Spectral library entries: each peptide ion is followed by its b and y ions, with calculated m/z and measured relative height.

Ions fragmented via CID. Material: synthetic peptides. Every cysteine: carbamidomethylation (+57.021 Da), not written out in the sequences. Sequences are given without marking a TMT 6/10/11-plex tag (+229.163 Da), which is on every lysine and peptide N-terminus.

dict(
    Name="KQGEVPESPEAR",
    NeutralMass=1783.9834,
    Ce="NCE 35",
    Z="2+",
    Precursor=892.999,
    ms2=[(375.199, 1, "y3"), (472.251, 10, "y4"), (559.283, 100, "y5"), (587.428, 37, "b1"), (599.789, 2, "y11++"), (613.861, 11, "b7++"), (657.377, 13, "b8++"), (688.326, 3, "y6"), (705.903, 1, "b9++"), (715.487, 24, "b2"), (770.425, 19, "b10++"), (772.508, 10, "b3"), (785.379, 85, "y7"), (805.943, 20, "b11++"), (901.551, 79, "b4"), (1000.619, 93, "b5"), (1013.490, 3, "y9"), (1070.511, 26, "y10"), (1097.672, 3, "b6"), (1198.570, 34, "y11"), (1226.714, 91, "b7"), (1313.747, 15, "b8"), (1539.842, 38, "b10"), (1610.879, 16, "b11")]
)

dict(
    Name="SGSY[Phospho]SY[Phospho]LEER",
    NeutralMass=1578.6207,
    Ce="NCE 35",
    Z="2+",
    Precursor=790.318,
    ms2=[(304.162, 90, "y2"), (317.202, 24, "b1"), (374.224, 19, "b2"), (433.204, 31, "y3"), (461.256, 13, "b3"), (546.288, 22, "y4"), (560.193, 1, "y7++"), (632.220, 2, "y9++"), (704.285, 25, "b4"), (876.350, 23, "y6"), (1034.347, 23, "b6"), (1119.380, 20, "y7"), (1147.431, 37, "b7"), (1206.412, 22, "y8"), (1263.433, 46, "y9"), (1276.474, 100, "b8"), (1405.516, 52, "b9")]
)

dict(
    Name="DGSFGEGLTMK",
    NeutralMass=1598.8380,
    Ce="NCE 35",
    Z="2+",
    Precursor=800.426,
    ms2=[(345.197, 28, "b1"), (376.276, 31, "y1"), (402.219, 7, "b2"), (489.251, 21, "b3"), (507.316, 25, "y2"), (608.364, 52, "y3"), (636.319, 24, "b4"), (693.341, 19, "b5"), (721.448, 16, "y4"), (778.469, 100, "y5"), (822.383, 51, "b6"), (879.405, 16, "b7"), (907.512, 10, "y6"), (964.534, 48, "y7"), (992.489, 27, "b8"), (1093.536, 17, "b9"), (1111.602, 19, "y8"), (1198.634, 9, "y9"), (1224.577, 13, "b10"), (1255.655, 40, "y10")]
)